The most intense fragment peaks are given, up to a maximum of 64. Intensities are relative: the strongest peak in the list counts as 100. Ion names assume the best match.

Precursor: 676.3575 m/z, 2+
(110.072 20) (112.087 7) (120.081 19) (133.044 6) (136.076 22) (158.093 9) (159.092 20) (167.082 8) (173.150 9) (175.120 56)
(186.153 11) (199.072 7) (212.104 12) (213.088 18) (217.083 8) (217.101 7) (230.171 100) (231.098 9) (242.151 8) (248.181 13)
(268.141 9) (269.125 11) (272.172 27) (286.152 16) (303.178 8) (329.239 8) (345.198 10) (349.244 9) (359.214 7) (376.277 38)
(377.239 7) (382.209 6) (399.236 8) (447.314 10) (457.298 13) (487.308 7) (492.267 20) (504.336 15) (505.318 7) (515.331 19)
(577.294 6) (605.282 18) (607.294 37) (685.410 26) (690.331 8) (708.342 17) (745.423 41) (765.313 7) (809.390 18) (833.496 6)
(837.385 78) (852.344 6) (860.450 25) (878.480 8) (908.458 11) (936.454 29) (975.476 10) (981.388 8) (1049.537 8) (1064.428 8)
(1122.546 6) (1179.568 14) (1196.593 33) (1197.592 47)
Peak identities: 175.120 (y1+), 303.178 (y2+), 515.331 (y4+), 745.423 (y6+), 860.450 (y7+), 975.476 (y8+), 377.239 (b1+), 492.267 (b2+), 607.294 (b3+), 708.342 (b4+), 837.385 (b5+), 936.454 (b6+), 1049.537 (b7+), 158.093 (y1-NH3+), 286.152 (y2-NH3+), 399.236 (y3-NH3+), 690.331 (b4-H2O+), 349.244 (a1+), 809.390 (a5+), 908.458 (a6+), 112.087 (imm. R-NH3), 120.081 (imm. F), 230.171 (cleaved tag)
Proposed sequence: (+229.16)-FN(+0.98)DTEVLQR [99%]
Calculated mass: 1350.6982 Da; Mass error: +1.6 ppm; Share of listed intensity explained: 51%; Protein match: Biotinidase (Btd, Q8CIF4); Protein positions: 126-134; Taxon: Mus musculus; Neutral mass: 1350.700 Da

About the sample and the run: The sample material stems from Mus musculus. Experimental condition: strain: C57BL/6J; material: pancreatic islets.